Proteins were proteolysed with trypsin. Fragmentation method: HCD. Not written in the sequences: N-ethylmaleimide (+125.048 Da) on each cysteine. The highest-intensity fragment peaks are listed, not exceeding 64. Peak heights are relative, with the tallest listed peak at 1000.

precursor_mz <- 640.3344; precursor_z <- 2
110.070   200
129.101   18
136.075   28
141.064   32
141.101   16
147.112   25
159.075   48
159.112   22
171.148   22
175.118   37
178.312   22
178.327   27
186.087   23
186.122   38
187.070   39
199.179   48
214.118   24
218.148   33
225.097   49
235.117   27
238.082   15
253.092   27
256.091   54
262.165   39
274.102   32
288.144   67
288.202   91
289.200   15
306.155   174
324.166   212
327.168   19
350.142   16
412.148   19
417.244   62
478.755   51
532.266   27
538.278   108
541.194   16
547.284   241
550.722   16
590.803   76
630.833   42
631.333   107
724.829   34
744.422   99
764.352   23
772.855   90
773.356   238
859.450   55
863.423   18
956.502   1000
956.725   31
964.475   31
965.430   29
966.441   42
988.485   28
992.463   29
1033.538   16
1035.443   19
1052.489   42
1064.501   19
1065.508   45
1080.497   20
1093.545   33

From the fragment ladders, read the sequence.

The neutral mass of the precursor (m/z 640.3344, 2+) is 1278.654 Da.

Stepping through the y ions from the C-terminus, beginning from water plus a proton (19.018):
y1 175.118: +156.100 = R
y2 288.202: +113.084 = L/I
y3 417.244: +129.042 = E
y4 532.266: +115.022 = D
y5 631.333: +99.067 = V
y6 744.422: +113.089 = L/I
y7 859.450: +115.028 = D
y8 956.502: +97.052 = P
What remains between the final y ion and the whole peptide (MH+)? 323.16 = an unassigned stretch

The b series is read from the N-terminus and starts from a proton (1.007):
b(n) 324.166: +323.159 = an unassigned stretch
b(n) 863.423: +539.257 = an unassigned stretch
b(n) 992.463: +129.040 = E
What remains between the final b ion and the whole peptide (MH+, less water)? 269.19 = a gap that may be L/I + R (this step gives no order)

From these steps alone: [gap 323.159]PDLVDELR. Leu and Ile weigh the same, so both are written L.

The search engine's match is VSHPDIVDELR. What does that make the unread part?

VSH weighs 323.159, for the gap of 323.159.
The whole peptide comes to 1278.657 Da, against 1278.654 measured.

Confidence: very high, 99%
Ion assignments: 110.070: immonium H; 159.112: a_2; 175.118: y_1; 225.097: int(SH); 235.117: int(HP); 288.202: y_2; 306.155: b_3-H2O; 324.166: b_3; 350.142: int(HPD); 417.244: y_3; 478.755: y_8++; 532.266: y_4; 538.278: y_9-H2O++; 547.284: y_9++; 590.803: y_10++; 631.333: y_5; 744.422: y_6; 859.450: y_7; 863.423: b_8; 956.502: y_8; 964.475: a_9; 992.463: b_9